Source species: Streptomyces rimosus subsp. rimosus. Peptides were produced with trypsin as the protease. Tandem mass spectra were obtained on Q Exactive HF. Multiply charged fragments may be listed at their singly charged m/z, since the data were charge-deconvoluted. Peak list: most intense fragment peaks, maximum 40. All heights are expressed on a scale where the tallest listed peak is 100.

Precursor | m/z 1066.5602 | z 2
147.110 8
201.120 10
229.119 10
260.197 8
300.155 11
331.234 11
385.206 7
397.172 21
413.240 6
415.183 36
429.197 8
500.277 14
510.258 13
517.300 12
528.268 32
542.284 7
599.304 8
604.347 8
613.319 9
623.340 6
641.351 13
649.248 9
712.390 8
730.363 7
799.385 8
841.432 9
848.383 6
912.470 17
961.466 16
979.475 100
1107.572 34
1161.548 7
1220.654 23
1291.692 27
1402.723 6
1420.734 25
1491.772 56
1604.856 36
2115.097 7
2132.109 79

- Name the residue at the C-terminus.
  Lysine, written K.

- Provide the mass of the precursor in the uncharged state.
  The m/z less the proton mass (1.00728), all multiplied by 2, is 2131.106 Da.

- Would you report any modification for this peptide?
  No reportable modification.

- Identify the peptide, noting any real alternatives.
  EVADIIAEALKPSYDADALK (99%)

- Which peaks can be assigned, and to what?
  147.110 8 ?
201.120 10 ?
229.119 10 b2
260.197 8 y2
300.155 11 b3
331.234 11 y3
385.206 7 internal-IAEA
397.172 21 b4-H2O
413.240 6 internal-ADII
415.183 36 b4
429.197 8 ?
500.277 14 y5-NH3
510.258 13 b5-H2O
517.300 12 y5
528.268 32 b5
542.284 7 ?
599.304 8 ?
604.347 8 ?
613.319 9 ?
623.340 6 b6-H2O
641.351 13 b6
649.248 9 internal-PSYDAD
712.390 8 b7
730.363 7 ?
799.385 8 ?
841.432 9 b8
848.383 6 ?
912.470 17 b9
961.466 16 y9-H2O
979.475 100 y9
1107.572 34 y10
1161.548 7 ?
1220.654 23 y11
1291.692 27 y12
1402.723 6 y13-H2O
1420.734 25 y13
1491.772 56 y14
1604.856 36 y15
2115.097 7 ?
2132.109 79 precursor

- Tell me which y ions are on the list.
  y2, y3, y5, y9, y10, y11, y12, y13, y14 and y15.